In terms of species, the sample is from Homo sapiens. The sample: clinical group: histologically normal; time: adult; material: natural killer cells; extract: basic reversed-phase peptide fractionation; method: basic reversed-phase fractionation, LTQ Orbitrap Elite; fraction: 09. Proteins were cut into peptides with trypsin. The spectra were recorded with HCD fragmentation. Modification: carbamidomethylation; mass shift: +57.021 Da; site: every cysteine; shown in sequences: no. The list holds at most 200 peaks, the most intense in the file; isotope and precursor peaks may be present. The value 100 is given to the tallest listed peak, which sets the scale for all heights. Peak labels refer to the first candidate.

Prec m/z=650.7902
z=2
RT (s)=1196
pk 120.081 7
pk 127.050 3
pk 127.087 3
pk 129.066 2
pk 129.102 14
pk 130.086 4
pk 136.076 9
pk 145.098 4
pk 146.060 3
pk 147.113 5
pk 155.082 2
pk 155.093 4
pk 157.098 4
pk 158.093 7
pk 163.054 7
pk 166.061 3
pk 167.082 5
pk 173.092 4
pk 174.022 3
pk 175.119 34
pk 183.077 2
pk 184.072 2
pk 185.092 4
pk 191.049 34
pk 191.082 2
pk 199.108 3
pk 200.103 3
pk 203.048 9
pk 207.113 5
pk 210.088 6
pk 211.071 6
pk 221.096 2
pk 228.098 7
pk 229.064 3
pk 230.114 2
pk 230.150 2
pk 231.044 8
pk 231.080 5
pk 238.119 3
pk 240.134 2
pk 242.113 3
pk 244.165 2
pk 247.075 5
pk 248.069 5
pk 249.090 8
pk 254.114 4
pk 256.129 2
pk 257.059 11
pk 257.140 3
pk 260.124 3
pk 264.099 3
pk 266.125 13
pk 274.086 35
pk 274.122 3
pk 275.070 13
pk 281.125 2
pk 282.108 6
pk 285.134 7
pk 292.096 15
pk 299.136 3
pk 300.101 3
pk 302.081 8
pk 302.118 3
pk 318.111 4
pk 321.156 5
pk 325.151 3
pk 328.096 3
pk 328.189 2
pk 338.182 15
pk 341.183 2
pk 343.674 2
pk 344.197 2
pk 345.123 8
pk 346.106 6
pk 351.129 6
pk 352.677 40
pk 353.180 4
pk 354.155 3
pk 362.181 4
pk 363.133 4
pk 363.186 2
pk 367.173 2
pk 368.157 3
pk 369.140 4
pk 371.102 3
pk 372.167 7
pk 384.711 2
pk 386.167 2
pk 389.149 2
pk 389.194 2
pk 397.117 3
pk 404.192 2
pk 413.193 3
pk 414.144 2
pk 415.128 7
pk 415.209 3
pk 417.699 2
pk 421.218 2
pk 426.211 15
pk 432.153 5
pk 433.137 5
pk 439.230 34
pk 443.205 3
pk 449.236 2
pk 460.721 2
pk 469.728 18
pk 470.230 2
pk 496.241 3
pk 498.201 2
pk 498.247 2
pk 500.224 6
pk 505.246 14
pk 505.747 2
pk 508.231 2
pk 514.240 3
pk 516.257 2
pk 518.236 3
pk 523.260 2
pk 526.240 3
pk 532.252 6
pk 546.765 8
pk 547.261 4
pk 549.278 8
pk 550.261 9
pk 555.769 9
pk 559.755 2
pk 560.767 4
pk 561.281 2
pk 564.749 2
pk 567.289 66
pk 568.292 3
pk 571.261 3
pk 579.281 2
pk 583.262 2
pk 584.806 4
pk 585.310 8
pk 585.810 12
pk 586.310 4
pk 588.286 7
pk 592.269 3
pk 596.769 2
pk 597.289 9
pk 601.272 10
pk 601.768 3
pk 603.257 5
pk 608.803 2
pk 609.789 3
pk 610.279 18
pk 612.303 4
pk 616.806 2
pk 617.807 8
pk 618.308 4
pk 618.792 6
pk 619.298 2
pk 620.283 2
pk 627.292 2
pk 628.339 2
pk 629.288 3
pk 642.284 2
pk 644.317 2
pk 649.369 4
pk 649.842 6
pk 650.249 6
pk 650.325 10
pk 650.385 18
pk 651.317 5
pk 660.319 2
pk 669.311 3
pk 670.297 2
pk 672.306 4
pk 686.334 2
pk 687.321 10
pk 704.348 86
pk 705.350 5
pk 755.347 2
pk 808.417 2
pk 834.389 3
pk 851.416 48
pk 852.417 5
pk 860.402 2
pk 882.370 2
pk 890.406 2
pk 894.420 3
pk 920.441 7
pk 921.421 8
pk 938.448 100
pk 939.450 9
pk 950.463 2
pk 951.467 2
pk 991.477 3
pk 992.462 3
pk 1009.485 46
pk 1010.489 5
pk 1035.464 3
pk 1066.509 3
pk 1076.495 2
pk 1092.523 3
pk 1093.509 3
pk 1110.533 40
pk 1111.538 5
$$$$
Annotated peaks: {"175.119": "y1", "338.182": "y2", "439.230": "y3", "567.289": "y4", "704.348": "y5", "352.677": "y5++", "851.416": "y6", "426.211": "y6++", "938.448": "y7", "469.728": "y7++", "1009.485": "y8", "505.246": "y8++", "1110.533": "y9", "555.769": "y9++", "191.049": "b1", "292.096": "b2", "363.133": "b3", "158.093": "y1-NH3", "321.156": "y2-NH3", "421.218": "y3-H2O", "549.278": "y4-H2O", "550.261": "y4-NH3", "686.334": "y5-H2O", "687.321": "y5-NH3", "343.674": "y5-H2O++", "834.389": "y6-NH3", "417.699": "y6-NH3++", "920.441": "y7-H2O", "921.421": "y7-NH3", "460.721": "y7-H2O++", "991.477": "y8-H2O", "992.462": "y8-NH3", "496.241": "y8-H2O++", "1092.523": "y9-H2O", "1093.509": "y9-NH3", "546.765": "y9-H2O++", "228.098": "b2-CH4SO", "274.086": "b2-H2O", "299.136": "b3-CH4SO", "345.123": "b3-H2O", "386.167": "b4-CH4SO", "432.153": "b4-H2O", "670.297": "b6-CH4SO", "163.054": "a1", "264.099": "a2", "618.792": "p-CH4SO++", "642.284": "p-NH3++", "145.098": "internal-TA-CO", "155.082": "internal-TA-H2O", "173.092": "internal-TA", "230.114": "internal-QT", "242.113": "internal-TAS-H2O", "257.140": "internal-FH-CO", "260.124": "internal-TAS", "266.125": "internal-HQ", "285.134": "internal-FH", "354.155": "internal-SFH-H2O", "367.173": "internal-HQT", "372.167": "internal-SFH", "413.193": "internal-FHQ", "443.205": "internal-ASFH", "500.224": "internal-SFHQ", "514.240": "internal-FHQT", "120.081": "immonium F", "136.076": "immonium Y", "353.180": "y5++ 13C", "470.230": "y7++ 13C", "505.747": "y8++ 13C", "547.261": "y9-H2O++ 13C", "568.292": "y4 13C", "619.298": "p-CH4SO++ 13C", "705.350": "y5 13C", "852.417": "y6 13C", "939.450": "y7 13C", "1010.489": "y8 13C", "1111.538": "y9 13C"}
Assignment: [Carbamyl]-M[Oxidation]TASFHQTYR
Match probability: 0.99
Runners-up: none
Modifications: carbamylation on the N-terminus and oxidation on M1
Error: -0.6 ppm
Bonds covered: 9 of 9
Source protein: Perforin-1 (PRF1, P14222)
Protein positions: 288-297
Taxon: Homo sapiens
Observed mass: 1299.566 Da